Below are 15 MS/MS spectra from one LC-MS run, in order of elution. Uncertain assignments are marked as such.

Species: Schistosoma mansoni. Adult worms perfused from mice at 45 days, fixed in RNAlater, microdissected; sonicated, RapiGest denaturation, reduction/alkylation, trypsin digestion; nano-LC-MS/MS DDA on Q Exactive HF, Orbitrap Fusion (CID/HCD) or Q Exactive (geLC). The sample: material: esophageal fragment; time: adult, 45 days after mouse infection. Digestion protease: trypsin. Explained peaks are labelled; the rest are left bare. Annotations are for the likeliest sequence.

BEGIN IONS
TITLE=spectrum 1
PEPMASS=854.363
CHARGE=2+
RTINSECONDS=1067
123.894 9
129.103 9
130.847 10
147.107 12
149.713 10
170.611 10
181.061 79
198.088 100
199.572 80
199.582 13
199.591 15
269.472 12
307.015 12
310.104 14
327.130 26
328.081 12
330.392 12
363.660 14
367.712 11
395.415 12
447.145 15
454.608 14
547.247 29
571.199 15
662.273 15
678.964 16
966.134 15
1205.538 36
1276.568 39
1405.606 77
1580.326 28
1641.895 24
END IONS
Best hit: none found
Measured neutral mass: 1706.711 Da

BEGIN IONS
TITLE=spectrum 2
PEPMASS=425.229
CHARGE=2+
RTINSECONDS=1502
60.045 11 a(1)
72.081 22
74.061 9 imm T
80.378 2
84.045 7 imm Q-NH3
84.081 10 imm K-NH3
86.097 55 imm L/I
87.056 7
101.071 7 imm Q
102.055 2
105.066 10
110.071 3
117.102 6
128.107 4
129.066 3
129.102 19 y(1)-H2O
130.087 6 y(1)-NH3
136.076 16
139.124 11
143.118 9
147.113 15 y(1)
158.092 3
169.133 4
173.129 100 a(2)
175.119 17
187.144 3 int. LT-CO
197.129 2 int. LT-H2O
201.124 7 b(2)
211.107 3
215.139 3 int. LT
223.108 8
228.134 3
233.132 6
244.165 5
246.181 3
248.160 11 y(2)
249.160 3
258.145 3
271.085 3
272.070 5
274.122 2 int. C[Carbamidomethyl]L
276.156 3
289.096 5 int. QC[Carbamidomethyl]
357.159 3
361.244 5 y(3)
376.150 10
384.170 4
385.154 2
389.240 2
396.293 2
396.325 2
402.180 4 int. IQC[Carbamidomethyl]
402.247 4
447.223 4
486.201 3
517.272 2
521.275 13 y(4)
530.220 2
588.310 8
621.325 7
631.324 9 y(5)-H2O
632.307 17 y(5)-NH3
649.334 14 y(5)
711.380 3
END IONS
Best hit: SIQC[Carbamidomethyl]LTK
Assignment confidence: high, 90%
Share of listed intensity explained: 60%
Source protein: Putative soluble NSF attachment protein (SNAP) (A0A3Q0KGK8)
Position in protein: 95-101
Protein's organism: Schistosoma mansoni
Measured neutral mass: 848.443 Da

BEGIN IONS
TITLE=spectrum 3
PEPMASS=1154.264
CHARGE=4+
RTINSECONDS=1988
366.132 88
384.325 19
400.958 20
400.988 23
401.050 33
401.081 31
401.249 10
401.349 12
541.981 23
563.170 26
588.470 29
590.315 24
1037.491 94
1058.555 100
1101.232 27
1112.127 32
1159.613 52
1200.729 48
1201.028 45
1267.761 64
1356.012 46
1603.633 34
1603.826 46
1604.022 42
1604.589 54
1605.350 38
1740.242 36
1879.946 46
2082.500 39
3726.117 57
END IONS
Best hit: none found
Measured neutral mass: 4613.027 Da

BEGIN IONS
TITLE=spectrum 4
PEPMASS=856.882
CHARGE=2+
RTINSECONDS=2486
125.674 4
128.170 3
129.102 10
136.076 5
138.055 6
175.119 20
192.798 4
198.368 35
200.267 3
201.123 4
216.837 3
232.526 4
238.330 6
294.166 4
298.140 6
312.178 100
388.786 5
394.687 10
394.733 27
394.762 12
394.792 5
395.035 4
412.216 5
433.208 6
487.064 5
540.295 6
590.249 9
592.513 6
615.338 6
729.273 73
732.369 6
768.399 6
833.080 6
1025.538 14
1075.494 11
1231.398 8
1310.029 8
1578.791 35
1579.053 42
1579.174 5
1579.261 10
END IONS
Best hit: no peptide assigned
Measured neutral mass: 1711.749 Da

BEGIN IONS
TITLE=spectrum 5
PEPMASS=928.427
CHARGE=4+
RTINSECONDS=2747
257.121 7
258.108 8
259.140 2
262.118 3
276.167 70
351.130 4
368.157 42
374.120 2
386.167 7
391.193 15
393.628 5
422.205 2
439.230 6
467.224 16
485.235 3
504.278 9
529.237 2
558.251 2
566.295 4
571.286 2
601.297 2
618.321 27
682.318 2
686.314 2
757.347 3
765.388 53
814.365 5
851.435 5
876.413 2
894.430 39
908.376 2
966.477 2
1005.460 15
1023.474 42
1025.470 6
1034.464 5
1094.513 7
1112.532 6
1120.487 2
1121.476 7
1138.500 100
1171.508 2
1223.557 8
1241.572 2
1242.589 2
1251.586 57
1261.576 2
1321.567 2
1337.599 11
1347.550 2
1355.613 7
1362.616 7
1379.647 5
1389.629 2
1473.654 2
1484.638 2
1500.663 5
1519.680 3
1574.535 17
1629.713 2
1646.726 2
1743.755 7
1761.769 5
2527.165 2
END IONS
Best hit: no reliable match
Measured neutral mass: 3709.679 Da

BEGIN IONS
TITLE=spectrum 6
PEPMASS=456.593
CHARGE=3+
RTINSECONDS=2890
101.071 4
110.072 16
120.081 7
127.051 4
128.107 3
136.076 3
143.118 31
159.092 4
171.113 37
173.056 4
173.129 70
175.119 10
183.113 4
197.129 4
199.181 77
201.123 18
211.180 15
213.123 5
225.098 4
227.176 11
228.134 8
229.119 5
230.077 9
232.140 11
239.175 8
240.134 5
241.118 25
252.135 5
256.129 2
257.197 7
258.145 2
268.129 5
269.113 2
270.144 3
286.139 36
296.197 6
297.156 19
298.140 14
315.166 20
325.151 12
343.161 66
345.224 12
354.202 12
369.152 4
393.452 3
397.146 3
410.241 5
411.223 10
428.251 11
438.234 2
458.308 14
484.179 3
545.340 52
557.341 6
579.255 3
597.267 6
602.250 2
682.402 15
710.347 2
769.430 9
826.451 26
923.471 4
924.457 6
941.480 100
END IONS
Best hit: unassigned
Measured neutral mass: 1366.757 Da

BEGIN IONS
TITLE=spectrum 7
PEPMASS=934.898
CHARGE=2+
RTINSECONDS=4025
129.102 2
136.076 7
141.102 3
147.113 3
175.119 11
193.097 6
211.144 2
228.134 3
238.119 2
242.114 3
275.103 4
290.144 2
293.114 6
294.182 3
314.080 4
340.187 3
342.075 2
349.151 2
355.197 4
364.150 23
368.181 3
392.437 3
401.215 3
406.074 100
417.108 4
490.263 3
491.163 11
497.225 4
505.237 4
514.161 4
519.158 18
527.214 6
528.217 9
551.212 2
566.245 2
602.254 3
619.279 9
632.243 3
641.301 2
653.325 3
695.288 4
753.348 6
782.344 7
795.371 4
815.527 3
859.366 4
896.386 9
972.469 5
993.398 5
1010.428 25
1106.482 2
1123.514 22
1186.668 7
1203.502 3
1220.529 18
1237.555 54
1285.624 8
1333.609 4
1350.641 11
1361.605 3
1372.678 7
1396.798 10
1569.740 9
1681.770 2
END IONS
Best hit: unassigned
Measured neutral mass: 1867.781 Da

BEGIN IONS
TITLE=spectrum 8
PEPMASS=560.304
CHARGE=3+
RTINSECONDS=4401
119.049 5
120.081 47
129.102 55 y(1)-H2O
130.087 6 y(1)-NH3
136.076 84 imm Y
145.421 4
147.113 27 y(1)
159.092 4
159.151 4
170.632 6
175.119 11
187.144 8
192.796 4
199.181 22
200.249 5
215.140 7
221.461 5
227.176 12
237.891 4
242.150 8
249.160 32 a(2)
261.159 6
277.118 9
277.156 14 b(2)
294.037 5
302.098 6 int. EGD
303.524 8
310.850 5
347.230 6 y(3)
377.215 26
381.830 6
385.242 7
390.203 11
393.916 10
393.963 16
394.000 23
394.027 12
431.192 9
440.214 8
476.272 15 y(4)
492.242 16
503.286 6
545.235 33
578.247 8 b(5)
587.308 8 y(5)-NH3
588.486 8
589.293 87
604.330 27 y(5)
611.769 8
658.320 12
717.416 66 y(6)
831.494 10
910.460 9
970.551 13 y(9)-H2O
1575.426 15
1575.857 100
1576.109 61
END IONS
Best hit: YLEGDLGTIIQESLK
Assignment confidence: very high, 98%
Share of listed intensity explained: 35%
Source protein: C2 NT-type domain-containing protein (G4VLA4)
Position in protein: 214-228
Protein's organism: Schistosoma mansoni
Measured neutral mass: 1677.890 Da
Apparently also in the isolation window: IIFELFNDVPDTTR (3+, m/z 560.63): 175.119 y(1); 227.176 b(2); 377.215 y(3); 492.242 y(4); 503.286 b(4); 589.293 y(5)

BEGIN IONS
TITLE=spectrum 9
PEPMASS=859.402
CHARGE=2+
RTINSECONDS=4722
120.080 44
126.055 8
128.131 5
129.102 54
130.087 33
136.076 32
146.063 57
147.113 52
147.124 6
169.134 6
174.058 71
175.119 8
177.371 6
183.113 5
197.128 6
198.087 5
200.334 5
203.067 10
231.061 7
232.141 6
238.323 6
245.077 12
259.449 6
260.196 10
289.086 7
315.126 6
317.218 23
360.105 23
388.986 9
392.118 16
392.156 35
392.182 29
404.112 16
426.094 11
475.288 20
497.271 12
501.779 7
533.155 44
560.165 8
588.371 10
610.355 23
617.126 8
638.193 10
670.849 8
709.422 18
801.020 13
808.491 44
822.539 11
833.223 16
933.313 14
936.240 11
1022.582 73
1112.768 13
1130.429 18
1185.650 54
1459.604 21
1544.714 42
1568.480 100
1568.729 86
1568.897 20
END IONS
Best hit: no peptide assigned
Measured neutral mass: 1716.789 Da

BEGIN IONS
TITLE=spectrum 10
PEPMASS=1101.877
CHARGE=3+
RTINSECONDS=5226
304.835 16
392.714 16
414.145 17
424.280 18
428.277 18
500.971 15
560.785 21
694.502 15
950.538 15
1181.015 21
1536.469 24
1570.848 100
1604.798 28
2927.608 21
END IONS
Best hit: unidentified
Measured neutral mass: 3302.609 Da

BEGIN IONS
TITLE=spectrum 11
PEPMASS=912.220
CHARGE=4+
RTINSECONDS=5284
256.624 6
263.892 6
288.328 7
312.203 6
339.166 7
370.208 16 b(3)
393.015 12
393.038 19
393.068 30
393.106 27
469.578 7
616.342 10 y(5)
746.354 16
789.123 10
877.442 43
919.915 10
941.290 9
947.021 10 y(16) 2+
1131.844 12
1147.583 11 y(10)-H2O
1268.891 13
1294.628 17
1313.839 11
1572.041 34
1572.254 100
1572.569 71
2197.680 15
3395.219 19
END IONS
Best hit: LQQVMNIQNTFTSFTRLLGKC[Carbamidomethyl]LSDFSVVNER
Assignment confidence: low, 60%
Measured neutral mass: 3644.851 Da

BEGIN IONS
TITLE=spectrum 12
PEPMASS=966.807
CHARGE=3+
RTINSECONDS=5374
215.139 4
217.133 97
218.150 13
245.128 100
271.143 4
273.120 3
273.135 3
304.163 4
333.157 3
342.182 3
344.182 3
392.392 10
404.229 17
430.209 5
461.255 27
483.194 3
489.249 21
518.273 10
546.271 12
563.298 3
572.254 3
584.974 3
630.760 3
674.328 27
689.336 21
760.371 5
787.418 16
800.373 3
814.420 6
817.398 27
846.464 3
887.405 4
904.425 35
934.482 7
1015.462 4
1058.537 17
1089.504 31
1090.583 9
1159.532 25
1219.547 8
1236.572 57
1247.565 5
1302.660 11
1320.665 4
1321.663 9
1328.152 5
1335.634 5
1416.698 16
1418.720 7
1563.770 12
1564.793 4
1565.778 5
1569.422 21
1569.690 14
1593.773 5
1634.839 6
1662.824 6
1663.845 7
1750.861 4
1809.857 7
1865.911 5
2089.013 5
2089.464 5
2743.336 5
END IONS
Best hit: unassigned
Measured neutral mass: 2897.399 Da

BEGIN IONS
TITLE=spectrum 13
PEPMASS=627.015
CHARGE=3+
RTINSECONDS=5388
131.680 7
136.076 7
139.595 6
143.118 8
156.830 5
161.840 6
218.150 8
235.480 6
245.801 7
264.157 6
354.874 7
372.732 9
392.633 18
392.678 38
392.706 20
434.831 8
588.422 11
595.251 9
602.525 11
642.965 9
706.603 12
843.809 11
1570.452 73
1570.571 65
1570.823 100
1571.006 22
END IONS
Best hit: unassigned
Measured neutral mass: 1878.023 Da

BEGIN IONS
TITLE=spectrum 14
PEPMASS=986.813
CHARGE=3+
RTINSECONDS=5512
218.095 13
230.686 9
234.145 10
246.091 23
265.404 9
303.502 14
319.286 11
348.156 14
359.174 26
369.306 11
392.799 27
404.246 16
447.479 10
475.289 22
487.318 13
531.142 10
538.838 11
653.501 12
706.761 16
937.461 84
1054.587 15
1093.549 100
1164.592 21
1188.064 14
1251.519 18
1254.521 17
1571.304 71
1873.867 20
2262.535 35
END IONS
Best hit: no confident match
Measured neutral mass: 2957.417 Da

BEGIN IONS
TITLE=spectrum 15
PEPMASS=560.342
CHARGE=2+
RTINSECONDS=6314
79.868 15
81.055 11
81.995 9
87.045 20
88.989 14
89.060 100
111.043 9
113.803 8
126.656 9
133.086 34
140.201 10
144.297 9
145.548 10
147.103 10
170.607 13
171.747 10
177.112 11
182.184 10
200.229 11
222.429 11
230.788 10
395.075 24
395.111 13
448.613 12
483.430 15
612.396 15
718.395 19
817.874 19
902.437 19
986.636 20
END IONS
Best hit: none found
Measured neutral mass: 1118.669 Da